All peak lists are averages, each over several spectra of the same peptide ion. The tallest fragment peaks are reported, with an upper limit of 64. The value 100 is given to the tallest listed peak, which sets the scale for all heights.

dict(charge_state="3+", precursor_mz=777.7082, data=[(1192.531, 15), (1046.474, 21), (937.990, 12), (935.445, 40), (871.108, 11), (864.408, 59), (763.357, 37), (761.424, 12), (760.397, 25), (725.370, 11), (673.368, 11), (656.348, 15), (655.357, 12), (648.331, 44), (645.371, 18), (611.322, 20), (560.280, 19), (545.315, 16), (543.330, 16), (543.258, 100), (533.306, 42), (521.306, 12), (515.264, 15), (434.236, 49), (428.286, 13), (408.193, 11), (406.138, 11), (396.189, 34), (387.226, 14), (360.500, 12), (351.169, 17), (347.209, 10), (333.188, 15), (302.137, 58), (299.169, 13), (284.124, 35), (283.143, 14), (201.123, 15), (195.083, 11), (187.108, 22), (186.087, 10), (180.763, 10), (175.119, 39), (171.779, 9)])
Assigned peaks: 175.119: y1 +R; 347.209: y3 +AT; 434.236: y4 +S; 533.306: y5 +V; 648.331: y6 +D; 763.357: y7 +D; 864.408: y8 +T; 935.445: y9 +A; 1192.531: y11 +EQ; 187.108: b2 +VS; 302.137: b3 +D; 1046.474: y10-NH3; 284.124: b3-H2O; 725.370: int(PEHLFT)
Hits:
1. VSDLPEHLFTEQATDDVSATR 0.99
Mods: none; Elemental formula: C99H155N27O38; Calculated mass: 2330.1026 Da; Share of listed intensity explained: 48%

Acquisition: The biological material was derived from Escherichia coli. These are HCD spectra.